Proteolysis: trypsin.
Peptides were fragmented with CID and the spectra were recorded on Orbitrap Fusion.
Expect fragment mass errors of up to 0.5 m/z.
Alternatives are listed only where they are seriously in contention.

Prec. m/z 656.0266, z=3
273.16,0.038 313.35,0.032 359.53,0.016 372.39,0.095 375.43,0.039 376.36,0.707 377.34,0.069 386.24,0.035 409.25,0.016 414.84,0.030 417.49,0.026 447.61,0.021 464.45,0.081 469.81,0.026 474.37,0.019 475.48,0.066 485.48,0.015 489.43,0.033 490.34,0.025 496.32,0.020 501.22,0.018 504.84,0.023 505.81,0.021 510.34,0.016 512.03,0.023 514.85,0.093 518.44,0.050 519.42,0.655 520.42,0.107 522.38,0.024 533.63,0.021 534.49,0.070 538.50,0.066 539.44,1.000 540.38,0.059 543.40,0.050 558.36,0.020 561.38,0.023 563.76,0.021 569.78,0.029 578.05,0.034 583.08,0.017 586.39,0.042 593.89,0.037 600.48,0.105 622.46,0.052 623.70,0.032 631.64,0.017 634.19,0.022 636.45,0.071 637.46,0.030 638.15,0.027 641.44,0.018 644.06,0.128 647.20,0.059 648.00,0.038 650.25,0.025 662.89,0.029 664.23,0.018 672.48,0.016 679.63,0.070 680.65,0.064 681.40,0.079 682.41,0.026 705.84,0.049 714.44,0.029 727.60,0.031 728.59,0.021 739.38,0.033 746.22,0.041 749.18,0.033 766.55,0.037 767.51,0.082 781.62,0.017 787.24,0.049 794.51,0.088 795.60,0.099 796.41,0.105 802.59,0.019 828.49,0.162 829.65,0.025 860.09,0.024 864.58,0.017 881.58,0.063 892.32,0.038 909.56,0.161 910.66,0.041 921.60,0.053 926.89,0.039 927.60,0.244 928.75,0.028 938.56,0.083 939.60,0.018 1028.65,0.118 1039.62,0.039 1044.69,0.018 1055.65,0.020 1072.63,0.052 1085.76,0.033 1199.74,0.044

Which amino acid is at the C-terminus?
K (lysine).

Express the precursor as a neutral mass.
1965.058 Da, the result of (m/z minus 1.00728) times 3.

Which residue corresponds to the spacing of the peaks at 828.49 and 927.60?
A gap of 99.11 fits valine (V), residue mass 99.07.

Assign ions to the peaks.
- y1 +K(tmt), 376.36
- y2 +Y, 539.44
- y4 +LD, 767.51
- y5 +N, 881.58
- y6 +G, 938.56
- y7 +T, 1039.62
- b2 +(tmt)-AA, 372.39
- b3 +F, 519.42
- b6 +PPD, 828.49
- b7 +V, 927.60
- b7²⁺, 464.45
- b8 +T, 1028.65
- b8²⁺, 514.85
- b9 +G, 1085.76
- b9²⁺, 543.40
- b10 +N, 1199.74
- b10²⁺, 600.48
- y2-NH3, 522.38
- y3-H2O, 636.45
- y6-NH3, 921.60
- b7-H2O, 909.56
- y1 iso1, 377.34
- y2 iso1, 540.38
- b6 iso1, 829.65
- b7-H2O iso1, 910.66
- b7 iso1, 928.75
- y6 iso1, 939.60

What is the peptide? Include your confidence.
  (tmt)-AAFPPDVTGNLDYK(tmt): 99%

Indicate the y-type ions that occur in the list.
y1, y2, y4, y5, y6 and y7.

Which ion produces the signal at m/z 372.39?
The peak at m/z 372.39 belongs to b2, i.e. the first 2 residues (AA), charge 1+.

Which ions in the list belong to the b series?
b2, b3, b6, b7, b8, b9 and b10.